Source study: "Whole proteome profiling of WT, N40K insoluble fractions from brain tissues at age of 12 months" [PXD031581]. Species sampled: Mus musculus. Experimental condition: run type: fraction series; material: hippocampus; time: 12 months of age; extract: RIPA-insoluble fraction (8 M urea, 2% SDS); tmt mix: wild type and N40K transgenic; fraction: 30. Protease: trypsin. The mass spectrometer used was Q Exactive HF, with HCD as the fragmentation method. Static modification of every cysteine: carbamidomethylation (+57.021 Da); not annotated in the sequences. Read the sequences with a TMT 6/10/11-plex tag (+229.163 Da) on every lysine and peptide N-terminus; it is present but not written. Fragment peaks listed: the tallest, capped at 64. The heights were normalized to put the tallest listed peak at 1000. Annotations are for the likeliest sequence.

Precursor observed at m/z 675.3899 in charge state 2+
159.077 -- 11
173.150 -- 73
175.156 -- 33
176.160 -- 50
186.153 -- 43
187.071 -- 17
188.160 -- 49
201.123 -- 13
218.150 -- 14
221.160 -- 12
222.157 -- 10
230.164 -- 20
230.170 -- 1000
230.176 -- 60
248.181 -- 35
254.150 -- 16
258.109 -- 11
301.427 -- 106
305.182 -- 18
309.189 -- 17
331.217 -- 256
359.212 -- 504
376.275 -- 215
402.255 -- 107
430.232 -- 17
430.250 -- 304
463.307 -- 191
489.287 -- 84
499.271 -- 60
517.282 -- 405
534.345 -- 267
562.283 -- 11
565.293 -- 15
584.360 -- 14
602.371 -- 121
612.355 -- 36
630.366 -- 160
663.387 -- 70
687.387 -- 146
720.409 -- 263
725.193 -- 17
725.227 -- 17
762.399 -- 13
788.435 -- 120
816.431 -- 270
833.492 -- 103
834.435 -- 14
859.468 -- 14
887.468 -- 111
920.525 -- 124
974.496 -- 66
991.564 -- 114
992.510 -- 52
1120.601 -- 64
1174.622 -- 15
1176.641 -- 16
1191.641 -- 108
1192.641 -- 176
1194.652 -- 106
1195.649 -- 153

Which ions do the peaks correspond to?
376.275,y1+
463.307,y2+
534.345,y3+
663.387,y4+
720.409,y5+
833.492,y6+
920.525,y7+
991.564,y8+
359.212,b1+
430.250,b2+
517.282,b3+
630.366,b4+
687.387,b5+
816.431,b6+
887.468,b7+
974.496,b8+
499.271,b3-H2O+
612.355,b4-H2O+
331.217,a1+
402.255,a2+
489.287,a3+
602.371,a4+
788.435,a6+
859.468,a7+
159.077,internal-AS
187.071,internal-GE
201.123,internal-SL
258.109,internal-GEA
230.170,cleaved tag

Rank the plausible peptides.
EASLGEASK
Reliability: secure
Other candidates: none close

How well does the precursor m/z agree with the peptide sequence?
The expected m/z is 675.3875, making the error +3.6 ppm.

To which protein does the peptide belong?
Spectrin beta chain, non-erythrocytic 1 (Sptbn1, Q62261), residues 1055 to 1063.

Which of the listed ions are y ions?
y1, y2, y3, y4, y5, y6, y7 and y8.